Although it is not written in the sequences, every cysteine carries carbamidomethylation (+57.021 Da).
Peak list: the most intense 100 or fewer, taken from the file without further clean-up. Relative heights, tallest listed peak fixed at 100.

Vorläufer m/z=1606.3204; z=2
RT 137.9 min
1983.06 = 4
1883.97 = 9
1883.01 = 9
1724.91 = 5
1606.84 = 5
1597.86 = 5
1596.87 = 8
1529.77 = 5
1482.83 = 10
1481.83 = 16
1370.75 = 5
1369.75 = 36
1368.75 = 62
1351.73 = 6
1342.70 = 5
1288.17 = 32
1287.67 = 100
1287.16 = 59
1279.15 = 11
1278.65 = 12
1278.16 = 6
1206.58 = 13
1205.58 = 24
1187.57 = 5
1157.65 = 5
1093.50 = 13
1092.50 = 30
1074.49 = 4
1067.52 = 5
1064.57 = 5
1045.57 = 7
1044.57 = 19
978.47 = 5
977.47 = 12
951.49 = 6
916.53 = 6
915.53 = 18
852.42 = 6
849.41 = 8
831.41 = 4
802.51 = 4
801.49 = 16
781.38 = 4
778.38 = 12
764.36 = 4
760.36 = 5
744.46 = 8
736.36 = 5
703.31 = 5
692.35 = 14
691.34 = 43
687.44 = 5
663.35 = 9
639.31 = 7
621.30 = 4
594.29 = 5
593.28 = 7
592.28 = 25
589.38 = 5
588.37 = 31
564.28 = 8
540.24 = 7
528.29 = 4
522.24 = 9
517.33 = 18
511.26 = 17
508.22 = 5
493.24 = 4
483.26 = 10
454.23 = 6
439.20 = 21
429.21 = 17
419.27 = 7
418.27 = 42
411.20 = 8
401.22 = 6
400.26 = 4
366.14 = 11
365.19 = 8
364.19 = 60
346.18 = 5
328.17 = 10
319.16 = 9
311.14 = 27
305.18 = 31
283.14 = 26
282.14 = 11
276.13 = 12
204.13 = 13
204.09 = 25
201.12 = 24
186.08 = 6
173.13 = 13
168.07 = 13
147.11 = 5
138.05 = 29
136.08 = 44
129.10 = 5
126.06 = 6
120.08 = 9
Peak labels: y1 +K at 147.11, y2 +G at 204.13, y3 +T at 305.18, y4 +L at 418.27, y5 +V at 517.33, y6 +A at 588.37, y7 +V at 687.44, y8 +G at 744.46, y9 +G at 801.49, y10 +N at 915.53, y11 +E at 1044.57, y12 +I at 1157.65, y14 +PN at 1368.75, y15 +L at 1481.83, y16 +D at 1596.87, y17 +Q at 1724.91, y19 +SA at 1883.01, y25++ at 1287.16, b2 +SI at 201.12, b3 +Y at 364.19, b4 +F at 511.26, b5 +Q at 639.31, b6 +P at 736.36, b9 +PSF at 1067.52, y1-H2O at 129.10, y4-H2O at 400.26, y14-NH3 at 1351.73, y25-H2O++ at 1278.16, y25-NH3++ at 1278.65, y26-NH3++ at 1342.70, b3-H2O at 346.18, b4-H2O at 493.24, b5-H2O at 621.30, a2 at 173.13, a4 at 483.26, int. FQ at 276.13, int. PPS at 282.14, int. YF-CO at 283.14, int. YF at 311.14, int. PPSF at 429.21, int. YFQ at 439.20, int. QDLP at 454.23, int. PPSFY at 592.28, int. PSFYV at 594.29, int. PPSFYV at 691.34, F immonium at 120.08, Y immonium at 136.08, b3 iso1 at 365.19, y4 iso1 at 419.27, y6 iso1 at 589.38, int. PPSFY iso1 at 593.28, int. PPSFYV iso1 at 692.35, y10 iso1 at 916.53, y11 iso1 at 1045.57, y25-NH3++ iso1 at 1279.15, y25++ iso1 at 1287.67, y25++ iso2 at 1288.17, y14 iso1 at 1369.75, y14 iso2 at 1370.75, y15 iso1 at 1482.83, y16 iso1 at 1597.86
Proposed sequence: SIYFQPPSFYVSAQDLPNIENGGVAVLTGK (confidence 99%)
Mods: none | Molecular formula: C148H223N35O45 | Calculated mass: 3210.6237 Da | Mass error: +0.8 ppm | Share of listed intensity explained: 75% | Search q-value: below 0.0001 | Protein: Apoptosis-inducing factor 1, mitochondrial (Aifm1, Q9Z0X1) | Position in protein: 201-230 | Species: Mus musculus | Measured neutral mass: 3210.626 Da | Residues the ladder does not order: S1-I2, P7-F9, Y10-V11, S12-A13, P17-N18

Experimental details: Taxonomy: Mus musculus. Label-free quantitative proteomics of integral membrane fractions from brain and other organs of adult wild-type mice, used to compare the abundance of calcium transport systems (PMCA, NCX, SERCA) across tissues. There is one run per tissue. The sample: genotype: wild type; material: kidney; extract: integral membrane fraction (carbonate-extracted); time: adult. The proteins had been digested by trypsin.